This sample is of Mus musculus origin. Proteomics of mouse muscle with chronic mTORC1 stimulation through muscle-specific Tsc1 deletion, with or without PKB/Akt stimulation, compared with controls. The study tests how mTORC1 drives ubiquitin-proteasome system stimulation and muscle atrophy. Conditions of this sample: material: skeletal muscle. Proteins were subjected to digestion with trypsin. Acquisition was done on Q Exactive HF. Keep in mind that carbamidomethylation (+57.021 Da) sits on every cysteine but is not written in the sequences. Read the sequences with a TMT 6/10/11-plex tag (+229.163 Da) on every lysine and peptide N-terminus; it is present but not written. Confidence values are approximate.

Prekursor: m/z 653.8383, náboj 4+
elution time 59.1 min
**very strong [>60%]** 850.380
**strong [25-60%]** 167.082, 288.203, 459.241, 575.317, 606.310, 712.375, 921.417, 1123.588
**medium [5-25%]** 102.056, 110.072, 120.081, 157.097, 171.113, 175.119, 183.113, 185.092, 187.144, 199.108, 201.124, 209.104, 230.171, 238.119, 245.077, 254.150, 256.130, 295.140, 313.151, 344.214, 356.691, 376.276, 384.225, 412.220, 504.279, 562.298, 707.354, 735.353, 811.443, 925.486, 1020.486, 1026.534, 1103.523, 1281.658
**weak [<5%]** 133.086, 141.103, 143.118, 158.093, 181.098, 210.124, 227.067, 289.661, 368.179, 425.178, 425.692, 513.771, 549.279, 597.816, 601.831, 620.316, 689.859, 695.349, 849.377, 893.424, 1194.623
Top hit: NDFEDAVTIPSAPTNVHASEIR
Estimated confidence: 0.99
Formula: C110[13C]4H179N30[15N]O39; Precursor mass error: +6.1 ppm; Intensity explained: 92%; Bonds covered: 19 of 21; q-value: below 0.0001; Protein: Myomesin-3 (Myom3, A2ABU4); Position in protein: 493-514; Species: Mus musculus; Observed mass: 2611.324 Da; Residues whose order the peaks leave open: T8-I9, S19-E20
Marked peaks:
- 102.056: immonium E
- 110.072: immonium H
- 120.081: immonium F
- 143.118: internal-AV-CO
- 157.097: internal-PS-CO
- 158.093: y1-NH3
- 167.082: internal-PS-H2O
- 171.113: internal-AV
- 175.119: y1
- 181.098: internal-PT-H2O
- 183.113: internal-VT-H2O
- 185.092: internal-PS
- 199.108: internal-PT
- 201.124: internal-VT
- 209.104: internal-HA
- 227.067: internal-ED-H2O
- 230.171: intact tag
- 238.119: internal-PSA-H2O
- 245.077: internal-ED
- 256.130: internal-PSA
- 288.203: y2
- 295.140: internal-PTN-H2O
- 313.151: internal-PTN
- 344.214: b1
- 356.691: y6++
- 412.220: internal-PTNV
- 425.178: internal-HASE
- 459.241: b2
- 504.279: y4
- 513.771: y9++
- 549.279: internal-PTNVH
- 562.298: y10++
- 575.317: y5
- 597.816: y11++
- 606.310: b3
- 620.316: internal-PTNVHA
- 689.859: y13++
- 695.349: y6-NH3
- 707.354: a4
- 712.375: y6
- 735.353: b4
- 811.443: y7
- 850.380: b5
- 893.424: a6
- 921.417: b6
- 925.486: y8
- 1020.486: b7
- 1026.534: y9
- 1103.523: b8-H2O
- 1123.588: y10
- 1194.623: y11
- 1281.658: y12